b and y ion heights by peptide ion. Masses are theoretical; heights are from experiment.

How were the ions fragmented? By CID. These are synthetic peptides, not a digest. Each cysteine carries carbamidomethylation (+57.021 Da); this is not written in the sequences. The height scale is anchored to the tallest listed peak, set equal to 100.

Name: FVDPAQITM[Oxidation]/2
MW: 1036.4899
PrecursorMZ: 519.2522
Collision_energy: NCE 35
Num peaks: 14
166.0532 20 y1
247.1441 5 b2
267.1009 56 y2
362.1711 29 b3
380.1850 85 y3
459.2238 6 b4
508.2436 23 y4
530.2609 19 b5
579.2807 4 y5
658.3195 100 b6
676.3334 31 y6
771.4036 80 b7
791.3604 8 y7
872.4512 33 b8

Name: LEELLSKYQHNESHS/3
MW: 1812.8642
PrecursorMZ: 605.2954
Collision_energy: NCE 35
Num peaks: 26
243.1339 16 b2
330.1408 3 y3
355.6463 3 y6++
372.1765 10 b3
459.1834 2 y4
485.2606 7 b4
501.2072 4 y8++
552.8004 9 b9++
565.2547 7 y9++
573.2263 8 y5
598.3447 1 b5
608.7707 1 y10++
621.3299 3 b10++
665.3127 38 y11++
678.3513 3 b11++
685.3767 1 b6
710.2852 7 y6
721.8548 29 y12++
742.8726 8 b12++
786.3887 100 b13++
813.4716 1 b7
838.3438 1 y7
850.8973 16 y14++
854.9181 2 b14++
1001.4072 4 y8
1104.5935 2 b9

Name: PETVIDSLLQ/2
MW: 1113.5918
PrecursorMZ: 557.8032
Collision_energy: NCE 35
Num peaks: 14
260.1605 14 y2
328.1503 2 b3
373.2445 8 y3
427.2187 26 b4
460.2766 53 y4
540.3028 100 b5
575.3035 45 y5
655.3297 46 b6
688.3876 6 y6
742.3618 7 b7
787.4560 1 y7
855.4458 19 b8
888.5037 2 y8
968.5299 41 b9

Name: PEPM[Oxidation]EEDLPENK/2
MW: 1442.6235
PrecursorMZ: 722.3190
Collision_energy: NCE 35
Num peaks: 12
227.1026 3 b2
261.1557 3 y2
487.2511 15 y4
600.3351 20 y5
609.2714 100 y10++
715.3621 1 y6
729.2760 1 b6
844.4047 10 y7
957.3870 7 b8
973.4473 3 y8
1183.4823 2 b10
1217.5354 15 y10

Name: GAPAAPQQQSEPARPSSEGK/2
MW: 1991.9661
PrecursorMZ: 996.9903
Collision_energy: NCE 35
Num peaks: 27
297.1557 1 b4
368.1928 4 b5
465.2456 2 b6
593.3042 1 b7
604.2937 6 y6
700.8419 3 y13++
721.3628 6 b8
760.3948 5 y7
813.3975 51 y15++
831.4319 3 y8
849.4213 22 b9
884.4346 2 y17++
895.4268 5 b18++
923.9376 11 b19++
928.4847 31 y9
932.9610 100 y18++
1057.5272 3 y10
1065.4960 8 b11
1144.5593 9 y11
1233.5858 3 b13
1272.6179 6 y12
1389.6870 10 b14
1400.6764 3 y13
1528.7350 2 y14
1625.7878 28 y15
1696.8250 2 y16
1789.8463 1 b18

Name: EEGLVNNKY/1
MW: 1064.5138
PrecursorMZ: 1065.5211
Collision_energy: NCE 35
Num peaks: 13
310.1761 4 y2
316.1139 2 b3
424.2191 13 y3
429.1980 5 b4
528.2664 8 b5
538.2620 70 y4
637.3304 40 y5
642.3093 11 b6
750.4145 8 y6
756.3522 14 b7
807.4359 100 y7
884.4472 42 b8
936.4785 30 y8

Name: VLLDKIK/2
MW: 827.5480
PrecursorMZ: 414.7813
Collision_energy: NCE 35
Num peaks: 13
147.1128 2 y1
213.1598 28 b2
260.1969 2 y2
308.7050 4 y5++
326.2438 3 b3
365.2471 13 y6++
388.2918 7 y3
441.2708 4 b4
503.3188 16 y4
569.3657 2 b5
616.4028 100 y5
682.4498 4 b6
729.4869 9 y6

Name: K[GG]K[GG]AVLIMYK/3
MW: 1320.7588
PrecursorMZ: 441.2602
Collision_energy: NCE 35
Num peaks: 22
147.1128 5 y1
221.1120 1 y3++
243.1452 5 b2++
277.6540 21 y4++
278.6637 11 b3++
310.1761 15 y2
328.1979 60 b4++
334.1960 38 y5++
383.7302 17 y6++
384.7400 100 b5++
419.2488 15 y7++
485.2831 14 b2
506.8022 14 b7++
540.3177 4 y8++
554.3007 97 y4
556.3202 21 b3
588.3339 8 b8++
655.3886 35 b4
667.3848 73 y5
766.4532 8 y6
768.4727 16 b5
837.4903 4 y7

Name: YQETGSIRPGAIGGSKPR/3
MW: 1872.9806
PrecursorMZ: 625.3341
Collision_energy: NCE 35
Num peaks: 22
292.1292 13 b2
400.2667 1 y3
421.1718 4 b3
468.2327 1 b8++
470.2722 3 y10++
516.7591 3 b9++
522.2195 5 b4
544.3202 2 y5
548.3227 6 y11++
579.2409 3 b5
580.7884 2 b11++
601.3416 5 y6
604.8647 8 y12++
637.3304 1 b12++
648.3807 7 y13++
666.2729 1 b6
676.8915 20 y14++
694.3519 1 b14++
727.4153 34 y15++
737.8679 1 b15++
791.9366 100 y16++
939.5370 2 y10

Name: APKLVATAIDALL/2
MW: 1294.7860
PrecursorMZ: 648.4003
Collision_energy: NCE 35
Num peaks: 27
245.1860 11 y2
297.1921 4 b3
316.2231 2 y3
376.7369 2 b8++
410.2762 7 b4
431.2500 5 y4
433.2789 3 b9++
490.7924 22 b10++
509.3446 36 b5
526.3110 83 b11++
544.3341 8 y5
564.3553 1 y11++
580.3817 25 b6
582.8530 100 b12++
612.8817 8 y12++
615.3712 11 y6
681.4294 31 b7
716.4189 9 y7
752.4665 15 b8
787.4560 17 y8
865.5505 43 b9
886.5244 3 y9
980.5775 19 b10
999.6085 3 y10
1051.6146 66 b11
1127.7035 1 y11
1164.6987 7 b12

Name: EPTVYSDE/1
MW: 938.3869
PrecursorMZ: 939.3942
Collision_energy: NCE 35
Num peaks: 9
350.1194 10 y3
427.2187 20 b4
513.1827 100 y4
590.2820 37 b5
612.2512 27 y5
677.3141 29 b6
713.2988 17 y6
792.3410 71 b7
810.3516 7 y7

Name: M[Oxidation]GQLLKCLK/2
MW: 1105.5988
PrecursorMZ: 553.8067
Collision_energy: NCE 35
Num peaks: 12
205.0641 14 b2
333.1227 57 b3
420.2275 100 y3
446.2068 43 b4
451.7782 43 y7++
480.2890 14 y8++
548.3225 57 y4
559.2908 29 b5
661.4066 100 y5
774.4906 100 y6
847.4164 29 b7
960.5005 100 b8